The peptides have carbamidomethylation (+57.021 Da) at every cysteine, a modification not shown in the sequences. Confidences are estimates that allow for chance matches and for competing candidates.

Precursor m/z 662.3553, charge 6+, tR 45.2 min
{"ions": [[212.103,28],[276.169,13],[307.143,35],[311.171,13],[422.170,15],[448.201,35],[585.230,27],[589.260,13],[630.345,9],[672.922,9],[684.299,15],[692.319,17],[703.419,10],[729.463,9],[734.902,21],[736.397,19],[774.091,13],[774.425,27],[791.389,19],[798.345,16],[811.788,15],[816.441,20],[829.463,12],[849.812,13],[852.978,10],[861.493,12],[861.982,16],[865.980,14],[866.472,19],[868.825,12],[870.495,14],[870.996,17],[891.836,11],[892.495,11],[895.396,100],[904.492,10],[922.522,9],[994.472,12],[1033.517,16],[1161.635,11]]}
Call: FKESAEVIEKPPIYVLPEHILLGCVIVPNVYDCK, almost certain
Error: +1.3 ppm | Cleavages seen: 20 of 33 | Measured neutral mass: 3968.088 Da | Residues whose order the peaks leave open: F1-K2, E3-E6, P11-I13, P17-H19, L22-I26, C33-K34
Explained peaks:
| m/z | ion |
|---|---|
| 212.103 | internal PN |
| 276.169 | b2+ |
| 307.143 | y2+ |
| 311.171 | internal VPN |
| 422.170 | y3+ |
| 448.201 | y7++ |
| 585.230 | y4+ |
| 589.260 | internal PNVYD |
| 684.299 | y5+ |
| 692.319 | b6+ |
| 734.902 | b13++ |
| 736.397 | b19+++ |
| 774.091 | b20+++ |
| 774.425 | b20+++ isotope |
| 791.389 | b7+ |
| 798.345 | y6+ |
| 811.788 | b21+++ |
| 816.441 | b14++ |
| 865.980 | b15++ |
| 895.396 | y7+ |
| 904.492 | b8+ |
| 922.522 | b16++ |
| 994.472 | y8+ |
| 1033.517 | b9+ |
| 1161.635 | b10+ |

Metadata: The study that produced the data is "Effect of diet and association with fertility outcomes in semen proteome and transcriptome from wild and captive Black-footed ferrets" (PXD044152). Derived from Mustela nigripes. Sample conditions: material: semen (pooled by diet group); method: C18 nanoLC 60 min, Orbitrap Exploris 480, data-dependent acquisition. Proteins were proteolysed with trypsin.